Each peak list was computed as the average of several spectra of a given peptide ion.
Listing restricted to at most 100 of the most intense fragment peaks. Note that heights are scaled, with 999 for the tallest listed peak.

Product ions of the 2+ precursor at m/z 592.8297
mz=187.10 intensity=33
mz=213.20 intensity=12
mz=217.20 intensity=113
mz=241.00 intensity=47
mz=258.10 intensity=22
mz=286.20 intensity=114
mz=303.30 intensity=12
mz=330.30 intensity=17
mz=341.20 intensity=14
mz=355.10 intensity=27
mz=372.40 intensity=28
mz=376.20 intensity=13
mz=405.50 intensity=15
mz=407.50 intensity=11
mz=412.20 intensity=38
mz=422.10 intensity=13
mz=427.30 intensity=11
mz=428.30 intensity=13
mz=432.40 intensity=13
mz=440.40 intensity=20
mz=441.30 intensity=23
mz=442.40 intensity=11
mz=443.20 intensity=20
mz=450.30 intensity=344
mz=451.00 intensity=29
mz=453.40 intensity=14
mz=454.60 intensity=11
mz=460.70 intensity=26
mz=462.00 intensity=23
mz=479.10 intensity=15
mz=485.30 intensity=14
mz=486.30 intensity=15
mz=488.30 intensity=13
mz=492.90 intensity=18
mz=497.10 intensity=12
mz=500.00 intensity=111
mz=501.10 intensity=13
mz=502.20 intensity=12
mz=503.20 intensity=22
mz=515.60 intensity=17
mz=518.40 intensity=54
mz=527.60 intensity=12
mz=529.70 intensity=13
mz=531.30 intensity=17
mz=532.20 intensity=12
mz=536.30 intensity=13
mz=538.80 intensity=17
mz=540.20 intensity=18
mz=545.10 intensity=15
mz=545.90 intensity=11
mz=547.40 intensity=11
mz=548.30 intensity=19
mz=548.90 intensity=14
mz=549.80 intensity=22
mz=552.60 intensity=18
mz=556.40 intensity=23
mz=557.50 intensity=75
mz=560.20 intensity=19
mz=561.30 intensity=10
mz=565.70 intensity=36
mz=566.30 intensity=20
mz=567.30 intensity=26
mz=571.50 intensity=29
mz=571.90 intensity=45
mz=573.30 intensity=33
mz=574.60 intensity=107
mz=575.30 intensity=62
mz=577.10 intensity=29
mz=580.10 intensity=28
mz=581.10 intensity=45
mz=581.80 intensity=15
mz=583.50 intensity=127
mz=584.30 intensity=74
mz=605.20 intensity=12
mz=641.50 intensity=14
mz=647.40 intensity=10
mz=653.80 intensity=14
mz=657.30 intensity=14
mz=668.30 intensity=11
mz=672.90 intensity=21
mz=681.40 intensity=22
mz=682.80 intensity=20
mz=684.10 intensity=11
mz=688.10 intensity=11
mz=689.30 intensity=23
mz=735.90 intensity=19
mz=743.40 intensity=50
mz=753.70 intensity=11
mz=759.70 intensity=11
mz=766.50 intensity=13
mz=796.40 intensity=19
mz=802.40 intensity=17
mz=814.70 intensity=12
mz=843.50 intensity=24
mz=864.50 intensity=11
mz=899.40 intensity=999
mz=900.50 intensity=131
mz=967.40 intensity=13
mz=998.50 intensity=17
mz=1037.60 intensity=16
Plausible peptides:
* DAVPIQETLAK	99%
Mods: none | Molecular formula: C52H89N13O18 | Cleavages seen: 3 of 10 | Residues the ladder does not order: D1-A2, P4-I5, Q6-K11
Peak identities: 187.10 is b2+ | 258.10 is a3+ | 286.20 is b3+ | 355.10 is a4+ | 450.30 is y8++ | 500.00 is y9++ | 583.50 is precursor-H2O++ | 689.30 is y6+ | 899.40 is y8+ | 900.50 is y8+ 13C

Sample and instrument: This sample is of Schizosaccharomyces pombe origin. The fragments were produced by CID. Expect fragment mass errors of up to 0.5 m/z.